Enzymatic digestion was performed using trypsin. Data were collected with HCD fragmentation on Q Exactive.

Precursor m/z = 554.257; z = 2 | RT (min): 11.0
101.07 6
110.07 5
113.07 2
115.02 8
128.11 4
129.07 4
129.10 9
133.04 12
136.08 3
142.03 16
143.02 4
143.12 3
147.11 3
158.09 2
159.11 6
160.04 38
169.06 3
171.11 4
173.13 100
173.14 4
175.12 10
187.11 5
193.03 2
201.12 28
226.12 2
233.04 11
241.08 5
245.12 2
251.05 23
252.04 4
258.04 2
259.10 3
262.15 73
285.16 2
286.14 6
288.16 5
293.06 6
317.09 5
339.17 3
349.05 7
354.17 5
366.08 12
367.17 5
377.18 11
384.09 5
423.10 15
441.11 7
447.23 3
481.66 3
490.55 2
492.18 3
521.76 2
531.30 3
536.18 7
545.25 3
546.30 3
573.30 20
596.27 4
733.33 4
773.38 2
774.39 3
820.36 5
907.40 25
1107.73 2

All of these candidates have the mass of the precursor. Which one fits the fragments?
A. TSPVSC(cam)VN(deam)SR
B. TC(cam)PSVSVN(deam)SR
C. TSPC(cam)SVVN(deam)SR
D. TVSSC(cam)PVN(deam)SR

D
b and y ions matched in the spectrum: 4 for A, 3 for B, 5 for C and 10 for D.

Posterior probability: 0.99
What each peak is: imm. C(cam) at 133.04; y(1)-NH3 at 158.09; internal VS-CO at 159.11; a(2) at 173.13; y(1) at 175.12; internal VS at 187.11; b(2) at 201.12; y(2)-NH3 at 245.12; y(2) at 262.15; b(3) at 288.16; y(6)^2 at 367.17; y(3) at 377.18; parent-H2O^2 at 545.25; y(5) at 573.30; y(6) at 733.33; y(7) at 820.36; y(8) at 907.40